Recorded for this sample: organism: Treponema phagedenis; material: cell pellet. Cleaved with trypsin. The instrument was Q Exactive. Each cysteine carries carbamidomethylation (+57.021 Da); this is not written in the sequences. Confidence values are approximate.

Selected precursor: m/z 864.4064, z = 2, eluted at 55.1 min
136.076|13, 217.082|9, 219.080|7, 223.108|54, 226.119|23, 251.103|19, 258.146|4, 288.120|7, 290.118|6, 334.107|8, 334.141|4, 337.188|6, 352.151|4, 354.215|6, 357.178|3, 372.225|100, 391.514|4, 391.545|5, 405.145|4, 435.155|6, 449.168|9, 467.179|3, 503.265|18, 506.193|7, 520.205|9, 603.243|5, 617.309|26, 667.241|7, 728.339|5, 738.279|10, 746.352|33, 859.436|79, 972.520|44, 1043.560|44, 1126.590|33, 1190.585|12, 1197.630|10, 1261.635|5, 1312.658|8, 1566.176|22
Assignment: SYTDAM(ox)AILENMPQK [99%]
Mods: oxidation on M6
Elemental formula: C73H118N18O26S2
Theoretical neutral mass: 1726.7906 Da
Share of listed intensity explained: 93%
Bonds covered: 11 of 14
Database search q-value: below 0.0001
Protein match: Large ribosomal subunit protein uL22 (rplV, A0A0B7H2S4)
Residues: 32-46
Measured neutral mass: 1726.798 Da
Residues whose order the peaks leave open: S1-Y2, P13-K15
Marked peaks:
* 372.23 = y3
* 859.44 = y7
* 223.11 = a2
* 972.52 = y8
* 1043.56 = y9
* 746.35 = y6
* 1126.59 = y10-CH4SO
* 617.31 = y5
* 226.12 = int(PQ)
* 251.10 = b2
* 503.27 = y4
* 136.08 = immonium Y
* 1190.59 = y10
* 738.28 = b7-H2O
* 1197.63 = y11-CH4SO
* 520.21 = b5-H2O
* 449.17 = b4-H2O
* 217.08 = int(TD)
* 1312.66 = y12-CH4SO
* 334.11 = int(DAM(ox))
* 667.24 = b6-H2O
* 288.12 = int(TDA)
* 219.08 = int(AM(ox))
* 435.16 = int(TDAM(ox))
* 290.12 = int(AM(ox)A)
* 354.22 = y3-H2O
* 1261.64 = y11
* 728.34 = y6-H2O
* 405.15 = int(DAM(ox)A)
* 334.14 = b3-H2O
* 352.15 = b3
* 258.15 = y2-NH3
* 467.18 = b4
* 357.18 = int(LEN)